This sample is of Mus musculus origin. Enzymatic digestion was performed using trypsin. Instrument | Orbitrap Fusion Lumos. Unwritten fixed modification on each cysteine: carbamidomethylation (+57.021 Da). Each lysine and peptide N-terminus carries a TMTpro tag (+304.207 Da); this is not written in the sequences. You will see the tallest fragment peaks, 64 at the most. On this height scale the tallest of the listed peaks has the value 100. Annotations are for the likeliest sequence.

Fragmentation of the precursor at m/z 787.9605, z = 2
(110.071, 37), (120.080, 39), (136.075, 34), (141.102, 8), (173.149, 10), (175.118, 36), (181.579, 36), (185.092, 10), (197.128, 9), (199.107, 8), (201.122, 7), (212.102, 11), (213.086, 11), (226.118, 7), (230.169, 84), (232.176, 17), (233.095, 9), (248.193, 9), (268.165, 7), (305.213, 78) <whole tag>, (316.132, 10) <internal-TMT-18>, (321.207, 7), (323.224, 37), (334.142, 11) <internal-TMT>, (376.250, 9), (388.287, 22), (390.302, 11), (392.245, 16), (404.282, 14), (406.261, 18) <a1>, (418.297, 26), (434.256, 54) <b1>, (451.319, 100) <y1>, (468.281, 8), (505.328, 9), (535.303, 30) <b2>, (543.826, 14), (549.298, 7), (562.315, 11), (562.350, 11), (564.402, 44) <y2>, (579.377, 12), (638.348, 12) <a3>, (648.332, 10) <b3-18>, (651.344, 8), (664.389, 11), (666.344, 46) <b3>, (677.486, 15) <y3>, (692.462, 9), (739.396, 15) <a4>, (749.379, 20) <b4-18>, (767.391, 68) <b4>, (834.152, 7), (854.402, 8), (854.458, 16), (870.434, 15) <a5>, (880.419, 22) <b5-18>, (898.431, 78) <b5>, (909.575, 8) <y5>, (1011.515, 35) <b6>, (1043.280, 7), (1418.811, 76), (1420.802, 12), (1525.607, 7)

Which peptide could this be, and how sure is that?
ETMTMILK
Reliability: secure, 99%
Runners-up: none

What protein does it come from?
Ribosomal protein S6 kinase alpha-3 (Rps6ka3, P18654), residues 275 to 282.

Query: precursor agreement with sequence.
The calculated value is m/z 787.9607, and the resulting error is -0.3 ppm.

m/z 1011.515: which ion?
You are looking at b6 at m/z 1011.515, which corresponds to the first 6 residues (ETMTMI), charge 1+.

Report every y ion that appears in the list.
y1, y2, y3 and y5.